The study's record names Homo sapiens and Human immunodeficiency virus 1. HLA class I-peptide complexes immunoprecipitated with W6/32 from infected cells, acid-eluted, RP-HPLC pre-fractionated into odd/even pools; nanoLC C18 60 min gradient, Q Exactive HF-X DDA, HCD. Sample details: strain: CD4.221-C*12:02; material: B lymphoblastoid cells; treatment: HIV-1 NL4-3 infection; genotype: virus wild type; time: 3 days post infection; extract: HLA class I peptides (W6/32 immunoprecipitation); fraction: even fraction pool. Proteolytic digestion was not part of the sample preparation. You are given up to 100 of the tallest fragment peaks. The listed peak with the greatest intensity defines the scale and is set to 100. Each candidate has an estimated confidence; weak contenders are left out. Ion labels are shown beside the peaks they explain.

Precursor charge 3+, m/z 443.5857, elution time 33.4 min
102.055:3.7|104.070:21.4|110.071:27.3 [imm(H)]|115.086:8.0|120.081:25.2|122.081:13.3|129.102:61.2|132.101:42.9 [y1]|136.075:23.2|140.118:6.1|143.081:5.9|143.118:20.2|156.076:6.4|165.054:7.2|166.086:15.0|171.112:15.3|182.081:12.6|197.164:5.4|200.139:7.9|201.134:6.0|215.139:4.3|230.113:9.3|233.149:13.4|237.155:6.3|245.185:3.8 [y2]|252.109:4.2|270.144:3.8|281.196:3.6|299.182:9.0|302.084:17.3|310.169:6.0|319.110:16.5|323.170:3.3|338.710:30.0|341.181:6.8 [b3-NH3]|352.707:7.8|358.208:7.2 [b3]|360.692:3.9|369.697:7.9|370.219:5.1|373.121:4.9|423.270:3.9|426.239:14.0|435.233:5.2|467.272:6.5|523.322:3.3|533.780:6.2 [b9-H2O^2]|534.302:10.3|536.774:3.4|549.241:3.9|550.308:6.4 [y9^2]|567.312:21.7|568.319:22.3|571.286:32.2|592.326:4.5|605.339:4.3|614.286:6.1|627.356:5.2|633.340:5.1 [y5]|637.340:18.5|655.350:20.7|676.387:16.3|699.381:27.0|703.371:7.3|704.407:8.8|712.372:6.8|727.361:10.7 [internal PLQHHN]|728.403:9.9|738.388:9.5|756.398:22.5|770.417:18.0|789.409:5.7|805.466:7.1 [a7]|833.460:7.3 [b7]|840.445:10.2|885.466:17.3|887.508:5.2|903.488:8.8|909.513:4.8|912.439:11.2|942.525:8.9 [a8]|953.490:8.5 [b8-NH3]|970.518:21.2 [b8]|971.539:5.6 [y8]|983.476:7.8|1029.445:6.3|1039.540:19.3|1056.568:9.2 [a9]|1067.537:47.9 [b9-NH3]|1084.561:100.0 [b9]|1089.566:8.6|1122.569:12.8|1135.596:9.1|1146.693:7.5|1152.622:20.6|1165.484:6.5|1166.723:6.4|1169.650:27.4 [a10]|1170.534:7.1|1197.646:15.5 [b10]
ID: KTQPLQHHNLL (confidence 99%)
Precursor error: -0.6 ppm; Share of listed intensity explained: 29%; Bond coverage: 7 of 10; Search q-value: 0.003; Precursor neutral mass: 1327.735 Da